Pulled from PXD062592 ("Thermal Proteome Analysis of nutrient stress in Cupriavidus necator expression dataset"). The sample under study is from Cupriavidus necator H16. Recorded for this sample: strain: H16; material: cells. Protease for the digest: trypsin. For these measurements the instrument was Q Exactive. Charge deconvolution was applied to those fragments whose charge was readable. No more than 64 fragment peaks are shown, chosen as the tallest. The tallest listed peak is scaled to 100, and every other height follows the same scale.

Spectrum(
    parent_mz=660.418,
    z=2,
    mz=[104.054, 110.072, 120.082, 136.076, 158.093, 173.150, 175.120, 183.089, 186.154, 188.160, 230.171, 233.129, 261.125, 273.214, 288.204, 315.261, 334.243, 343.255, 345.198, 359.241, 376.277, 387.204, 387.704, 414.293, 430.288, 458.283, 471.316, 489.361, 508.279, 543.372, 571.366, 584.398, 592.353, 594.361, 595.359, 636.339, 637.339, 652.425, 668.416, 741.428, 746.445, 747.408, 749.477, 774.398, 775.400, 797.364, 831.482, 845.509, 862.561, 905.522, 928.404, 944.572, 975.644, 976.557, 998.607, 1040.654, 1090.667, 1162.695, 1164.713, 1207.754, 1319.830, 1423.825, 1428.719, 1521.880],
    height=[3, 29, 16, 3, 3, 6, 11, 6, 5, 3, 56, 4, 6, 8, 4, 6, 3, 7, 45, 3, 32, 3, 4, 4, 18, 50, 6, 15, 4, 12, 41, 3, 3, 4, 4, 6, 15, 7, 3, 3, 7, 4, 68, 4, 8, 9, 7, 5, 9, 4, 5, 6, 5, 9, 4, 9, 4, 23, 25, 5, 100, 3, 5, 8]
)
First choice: (+229.16)-DLLPYLK(+229.16)
Chance of being right: 0.50
Not ruled out: (+229.16)-DLLPYIK(+229.16) [0.50]
Fragment annotation, assuming the first:
  136.08 immonium Y
  230.17 intact tag
  345.20 b1
  376.28 y1
  430.29 a2
  458.28 b2
  489.36 y2
  543.37 a3
  571.37 b3
  652.43 y3
  668.42 b4
  749.48 y4
  831.48 b5
  862.56 y5
  944.57 b6
  975.64 y6
  1319.83 precursor